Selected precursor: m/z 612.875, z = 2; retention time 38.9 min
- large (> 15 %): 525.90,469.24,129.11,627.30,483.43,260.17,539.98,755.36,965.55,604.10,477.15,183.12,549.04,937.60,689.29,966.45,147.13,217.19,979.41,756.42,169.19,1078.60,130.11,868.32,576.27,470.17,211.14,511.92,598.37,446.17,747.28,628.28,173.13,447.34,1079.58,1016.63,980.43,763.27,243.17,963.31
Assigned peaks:
147.13	y1
260.17	y2
598.37	y5
549.04	y10^2
627.30	b7
755.36	b8
965.55	b10
483.43	b10^2
1078.60	b11
129.11	b2 or y1-H2O
243.17	b4 or y2-NH3
539.98	b11^2 or y10-H2O^2
604.10	precursor-H2O^2
628.28	b7 iso1
756.42	b8 iso1
966.45	b10 iso1
1079.58	b11 iso1
Possible sequences:
1. AGGGRIDKPILK | 0.99
Formula: C54H97N17O15
Calculated mass: 1223.7350 Da
Backbone bonds with an ion: 5 of 11
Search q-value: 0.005
Residues whose order the peaks leave open: A1-G2, G3-D7, P9-I10

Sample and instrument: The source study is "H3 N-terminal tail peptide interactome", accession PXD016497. This one is from Xenopus laevis. Recorded for this sample: material: egg extract; extract: biotinylated H3.3 N-terminal tail peptide pull-down, streptavidin beads. Protein digestion was performed with trypsin. Instrument = Orbitrap Fusion; fragmentation = HCD. Fragments were measured at unit resolution, so match them within 0.5 m/z.